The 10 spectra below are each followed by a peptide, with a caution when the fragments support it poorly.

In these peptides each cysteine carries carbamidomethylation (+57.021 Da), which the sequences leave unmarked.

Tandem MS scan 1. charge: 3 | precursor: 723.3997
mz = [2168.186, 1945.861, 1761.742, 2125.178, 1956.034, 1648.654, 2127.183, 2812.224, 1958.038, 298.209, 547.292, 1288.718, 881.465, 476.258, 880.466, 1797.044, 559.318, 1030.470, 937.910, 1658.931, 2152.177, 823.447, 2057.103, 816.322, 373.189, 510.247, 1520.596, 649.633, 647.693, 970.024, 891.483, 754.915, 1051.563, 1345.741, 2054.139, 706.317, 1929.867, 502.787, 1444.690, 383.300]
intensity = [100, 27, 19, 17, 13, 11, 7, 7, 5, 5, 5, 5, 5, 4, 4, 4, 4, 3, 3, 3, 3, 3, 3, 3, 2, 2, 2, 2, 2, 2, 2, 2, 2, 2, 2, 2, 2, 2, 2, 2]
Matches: {"IVCHRPQILK(carb)GYLAPGFR": "90%"}
Mods: carbamylation on K10
Stretches of unproven order: I1-V2, R5-L9, P15-R18
Matched peaks:
373.189  b3+
476.258  y4+
510.247  b4+
547.292  y5+
559.318  b9++
754.915  b12++
823.447  y7+
880.466  y8+
970.024  y16-NH3++
1051.563  y9+
1288.718  b10+
1345.741  b11+
1658.931  y14+
1956.034  y16+
2168.186  prec+

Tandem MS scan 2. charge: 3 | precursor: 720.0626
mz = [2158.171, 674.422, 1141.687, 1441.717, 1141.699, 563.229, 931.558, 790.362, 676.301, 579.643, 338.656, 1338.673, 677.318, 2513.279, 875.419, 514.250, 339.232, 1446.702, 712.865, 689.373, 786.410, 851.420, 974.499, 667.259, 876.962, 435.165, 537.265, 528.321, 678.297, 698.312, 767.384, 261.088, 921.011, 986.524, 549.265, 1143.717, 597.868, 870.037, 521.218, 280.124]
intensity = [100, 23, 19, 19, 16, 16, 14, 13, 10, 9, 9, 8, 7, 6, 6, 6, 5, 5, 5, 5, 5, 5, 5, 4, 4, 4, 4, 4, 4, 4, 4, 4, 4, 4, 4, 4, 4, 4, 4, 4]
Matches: {"M(ox)S(-h2o)AFQINLNPLKEPLGFIK": "40%", "another sequence or form": "60%"}
Matched peaks:
435.165  b4+
563.229  b5+
674.422  y6+
676.301  b6+
790.362  b7+
931.558  y8+
1141.699  y10+
1338.673  b12-NH3+
2158.171  prec+

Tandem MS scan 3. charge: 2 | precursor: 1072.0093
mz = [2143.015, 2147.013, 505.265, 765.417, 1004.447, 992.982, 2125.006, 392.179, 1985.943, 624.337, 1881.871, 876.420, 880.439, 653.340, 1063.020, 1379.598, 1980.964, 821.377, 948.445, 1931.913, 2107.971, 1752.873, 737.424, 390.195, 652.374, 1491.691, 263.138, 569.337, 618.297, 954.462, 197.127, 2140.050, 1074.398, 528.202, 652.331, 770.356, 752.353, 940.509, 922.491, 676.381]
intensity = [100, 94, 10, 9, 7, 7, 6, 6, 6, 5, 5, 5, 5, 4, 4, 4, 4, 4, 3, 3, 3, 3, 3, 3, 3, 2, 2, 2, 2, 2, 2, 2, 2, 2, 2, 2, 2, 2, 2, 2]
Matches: {"YVELFLN(deam)STAGASGGAYEHR": "90%"}
Mods: deamidation on N7
Stretches of unproven order: Y1-V2, S8-A10, G11-R20
Matched peaks:
263.138  b2+
392.179  b3+
505.265  b4+
624.337  a5+
652.331  b5+
737.424  a6+
765.417  b6+
876.420  y17++
880.439  b7+
1004.447  y10+
1491.691  y15+

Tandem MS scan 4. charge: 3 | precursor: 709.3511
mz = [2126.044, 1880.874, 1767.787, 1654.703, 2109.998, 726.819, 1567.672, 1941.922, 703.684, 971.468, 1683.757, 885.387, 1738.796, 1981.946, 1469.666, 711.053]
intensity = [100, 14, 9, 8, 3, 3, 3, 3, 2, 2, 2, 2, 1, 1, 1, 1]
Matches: unknown

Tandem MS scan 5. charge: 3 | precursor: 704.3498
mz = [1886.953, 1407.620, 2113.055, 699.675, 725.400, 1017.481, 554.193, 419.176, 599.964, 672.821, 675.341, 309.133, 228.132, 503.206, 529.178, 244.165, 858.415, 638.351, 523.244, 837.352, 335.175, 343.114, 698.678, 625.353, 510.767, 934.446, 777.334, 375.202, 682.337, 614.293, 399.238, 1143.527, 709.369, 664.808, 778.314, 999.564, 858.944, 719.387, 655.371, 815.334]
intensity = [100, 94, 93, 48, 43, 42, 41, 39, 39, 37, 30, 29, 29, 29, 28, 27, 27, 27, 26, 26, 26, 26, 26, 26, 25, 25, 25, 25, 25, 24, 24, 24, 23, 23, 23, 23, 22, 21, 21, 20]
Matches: no peptide assigned

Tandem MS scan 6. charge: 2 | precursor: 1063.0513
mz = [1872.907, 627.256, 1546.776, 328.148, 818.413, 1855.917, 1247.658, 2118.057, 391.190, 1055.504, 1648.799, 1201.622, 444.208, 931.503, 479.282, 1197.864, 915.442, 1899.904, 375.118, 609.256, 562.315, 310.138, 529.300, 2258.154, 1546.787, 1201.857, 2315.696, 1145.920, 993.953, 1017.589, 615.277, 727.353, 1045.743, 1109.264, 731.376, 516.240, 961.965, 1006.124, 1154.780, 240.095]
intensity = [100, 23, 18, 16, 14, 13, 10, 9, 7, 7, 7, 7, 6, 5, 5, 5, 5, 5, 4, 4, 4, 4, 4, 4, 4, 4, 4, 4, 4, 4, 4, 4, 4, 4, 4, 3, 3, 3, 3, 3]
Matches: {"(+26)-LLPETPSDPFAIWQITDR": "40%", "another sequence or form": "60%"}
Matched peaks:
310.138  int(PET-H2O)
328.148  int(PET)
391.190  y3+
479.282  b4+
562.315  b5-H2O+
615.277  int(PSDPFA)
627.256  int(PETPSD)
818.413  y6+
931.503  y7+
1855.917  y16-NH3+
1872.907  y16+

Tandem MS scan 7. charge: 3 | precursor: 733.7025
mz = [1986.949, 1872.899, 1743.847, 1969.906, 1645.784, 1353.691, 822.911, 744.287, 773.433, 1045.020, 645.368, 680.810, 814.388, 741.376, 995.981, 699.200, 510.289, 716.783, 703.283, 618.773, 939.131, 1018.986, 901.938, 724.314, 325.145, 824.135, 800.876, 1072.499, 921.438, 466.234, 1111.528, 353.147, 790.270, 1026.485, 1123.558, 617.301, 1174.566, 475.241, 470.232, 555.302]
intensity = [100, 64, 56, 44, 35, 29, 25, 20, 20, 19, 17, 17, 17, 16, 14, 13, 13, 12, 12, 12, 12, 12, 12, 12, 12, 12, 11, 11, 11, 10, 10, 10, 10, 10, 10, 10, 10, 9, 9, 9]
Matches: {"LVNEVYEVDETIQTLQQR and a sodium ion in place of a proton (+21.982 Da), position not fixed by the fragments": "30%", "another sequence or form": "70%"}
Matched peaks:
645.368  y5+
741.376  y12++
773.433  y6+
814.388  y13-NH3++
822.911  y13++
1743.847  y14+
1872.899  y15+
1969.906  y16-NH3+
1986.949  y16+

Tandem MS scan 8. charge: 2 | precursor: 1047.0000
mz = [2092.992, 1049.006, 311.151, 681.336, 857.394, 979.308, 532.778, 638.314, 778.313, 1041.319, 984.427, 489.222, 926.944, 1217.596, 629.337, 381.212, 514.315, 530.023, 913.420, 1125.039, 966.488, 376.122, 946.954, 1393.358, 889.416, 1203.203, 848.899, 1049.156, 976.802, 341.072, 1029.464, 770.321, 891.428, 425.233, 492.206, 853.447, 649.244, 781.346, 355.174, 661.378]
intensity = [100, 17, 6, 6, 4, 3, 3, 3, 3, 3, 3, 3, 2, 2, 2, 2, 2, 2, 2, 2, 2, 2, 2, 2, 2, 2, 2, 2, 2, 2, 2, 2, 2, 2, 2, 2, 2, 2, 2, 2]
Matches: {"(+26)-HFIEQGINVCLCQSYAK": "35%", "another sequence or form": "65%"}
Matched peaks:
311.151  b2+
381.212  y3+
532.778  b9++
681.336  b5+
1029.464  y8+
2092.992  prec+

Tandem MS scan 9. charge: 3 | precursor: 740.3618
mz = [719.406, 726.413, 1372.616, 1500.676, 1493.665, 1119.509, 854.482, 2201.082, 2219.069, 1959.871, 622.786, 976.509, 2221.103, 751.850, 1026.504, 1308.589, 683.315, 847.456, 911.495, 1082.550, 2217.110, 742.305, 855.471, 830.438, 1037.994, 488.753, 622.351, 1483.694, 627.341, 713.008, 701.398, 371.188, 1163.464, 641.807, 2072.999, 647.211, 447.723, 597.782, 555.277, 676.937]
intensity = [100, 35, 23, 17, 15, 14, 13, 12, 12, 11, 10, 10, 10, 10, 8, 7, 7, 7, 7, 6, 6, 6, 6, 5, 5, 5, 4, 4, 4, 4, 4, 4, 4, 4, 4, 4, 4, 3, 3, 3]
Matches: {"LLRDEVQGN(deam)GCEQPSFQIK": "98%"}
Mods: deamidation on N9
Stretches of unproven order: L1-E5, G10-C11, S15-Q17
Matched peaks:
488.753  y8++
622.351  y5+
627.341  b5+
683.315  y12++
701.398  y6-H2O+
719.406  y6+
726.413  b6+
830.438  y7-NH3+
847.456  y7+
854.482  b7+
911.495  b8+
976.509  y8+
1026.504  b9+
1119.509  y9-NH3+
1308.589  y11+
1372.616  b12+
1493.665  y13+
1500.676  b13+
1959.871  b17+
2072.999  b18+
2219.069  prec+

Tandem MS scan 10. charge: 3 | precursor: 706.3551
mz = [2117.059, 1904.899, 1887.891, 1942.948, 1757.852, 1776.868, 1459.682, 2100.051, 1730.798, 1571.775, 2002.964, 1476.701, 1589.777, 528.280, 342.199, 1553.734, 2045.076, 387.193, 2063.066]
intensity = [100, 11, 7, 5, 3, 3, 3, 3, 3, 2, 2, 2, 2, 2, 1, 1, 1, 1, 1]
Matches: {"LVEWIVVQCGPDVGRPDR, carrying a sodium ion in place of a proton (+21.982 Da) at an undetermined site": "40%", "another sequence or form": "60%"}
Matched peaks:
342.199  b3+
387.193  y3+
528.280  b4+
1459.682  y13-NH3+
1476.701  y13+
1571.775  y14-H2O+
1589.777  y14+
1757.852  y15-H2O+
1887.891  y16-NH3+
1904.899  y16+
1942.948  b17+
2117.059  prec+

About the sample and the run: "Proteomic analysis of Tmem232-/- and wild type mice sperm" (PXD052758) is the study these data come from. The sample originates from Mus musculus. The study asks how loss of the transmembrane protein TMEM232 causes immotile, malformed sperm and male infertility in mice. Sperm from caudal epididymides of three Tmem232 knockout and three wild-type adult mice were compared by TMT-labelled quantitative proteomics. The protease here was trypsin. Recorded on timsTOF Pro. These are deconvoluted peaks, so an ion of higher charge, the precursor included, can appear at its 1+ m/z.